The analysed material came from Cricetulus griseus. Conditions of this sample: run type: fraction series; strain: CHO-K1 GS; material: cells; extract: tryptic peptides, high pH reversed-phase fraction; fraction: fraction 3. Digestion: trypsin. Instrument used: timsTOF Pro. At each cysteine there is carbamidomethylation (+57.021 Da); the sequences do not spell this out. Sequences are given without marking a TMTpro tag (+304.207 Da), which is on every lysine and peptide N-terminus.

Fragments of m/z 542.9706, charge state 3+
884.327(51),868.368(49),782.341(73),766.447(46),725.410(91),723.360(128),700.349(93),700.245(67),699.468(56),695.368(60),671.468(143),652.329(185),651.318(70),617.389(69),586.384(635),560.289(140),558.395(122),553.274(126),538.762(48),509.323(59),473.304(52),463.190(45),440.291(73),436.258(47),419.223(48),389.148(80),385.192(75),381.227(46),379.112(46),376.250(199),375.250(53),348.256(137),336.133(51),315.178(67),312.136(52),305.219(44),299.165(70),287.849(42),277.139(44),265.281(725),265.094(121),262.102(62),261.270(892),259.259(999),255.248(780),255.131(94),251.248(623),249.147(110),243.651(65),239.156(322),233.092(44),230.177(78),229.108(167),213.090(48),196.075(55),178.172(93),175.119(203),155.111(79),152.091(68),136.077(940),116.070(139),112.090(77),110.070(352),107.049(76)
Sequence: APLLVLCEDHR, 0.95
Cleavages seen: 5 of 10
Residues whose order the peaks leave open: V5-H10
Ions assigned: 586.38 b3; 110.07 immonium H; 175.12 y1; 376.25 b1; 348.26 a1; 558.40 a3; 699.47 b4; 473.30 b2